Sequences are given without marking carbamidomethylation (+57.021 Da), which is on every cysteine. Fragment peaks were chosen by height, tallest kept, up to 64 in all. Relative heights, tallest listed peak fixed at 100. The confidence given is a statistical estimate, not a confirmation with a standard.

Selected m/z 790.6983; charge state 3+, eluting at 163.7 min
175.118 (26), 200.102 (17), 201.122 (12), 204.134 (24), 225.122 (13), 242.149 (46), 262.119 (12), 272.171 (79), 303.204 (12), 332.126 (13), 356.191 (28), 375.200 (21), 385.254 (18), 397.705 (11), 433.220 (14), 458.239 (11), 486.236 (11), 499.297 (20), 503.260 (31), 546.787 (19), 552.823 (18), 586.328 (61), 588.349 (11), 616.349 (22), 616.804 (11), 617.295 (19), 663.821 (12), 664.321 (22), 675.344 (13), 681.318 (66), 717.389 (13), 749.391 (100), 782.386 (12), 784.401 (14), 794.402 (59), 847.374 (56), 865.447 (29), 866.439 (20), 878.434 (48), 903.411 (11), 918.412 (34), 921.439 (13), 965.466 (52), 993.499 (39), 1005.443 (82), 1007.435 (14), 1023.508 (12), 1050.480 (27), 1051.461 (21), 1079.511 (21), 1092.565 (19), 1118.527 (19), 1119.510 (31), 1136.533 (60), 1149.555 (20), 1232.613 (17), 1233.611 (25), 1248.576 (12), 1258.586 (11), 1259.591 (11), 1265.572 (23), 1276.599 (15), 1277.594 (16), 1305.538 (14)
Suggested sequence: LQNFLTNNCEGNSEYSNLPR (99%)
Mods: only the fixed ones
Precursor mass error: +1.0 ppm
Bond coverage: 16 of 19
Observed mass: 2369.073 Da
Order taken from the database: L1-Q2, N7-C9
Assignments: y1 = 175.118, y2 = 272.171, y3 = 385.254, y4 = 499.297, y5 = 586.328, y6 = 749.391, y6++ = 375.200, y7 = 878.434, y8 = 965.466, y9 = 1079.511, y10 = 1136.533, y11 = 1265.572, b2 = 242.149, b3 = 356.191, b4 = 503.260, b5 = 616.349, b6 = 717.389, y10-H2O = 1118.527, y10-NH3 = 1119.510, b2-NH3 = 225.122, b4-NH3 = 486.236, a5 = 588.349, int. NF = 262.119

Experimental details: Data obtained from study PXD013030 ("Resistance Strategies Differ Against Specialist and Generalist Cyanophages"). Proteolysis: trypsin. Acquisition details: instrument Q Exactive, fragmentation HCD.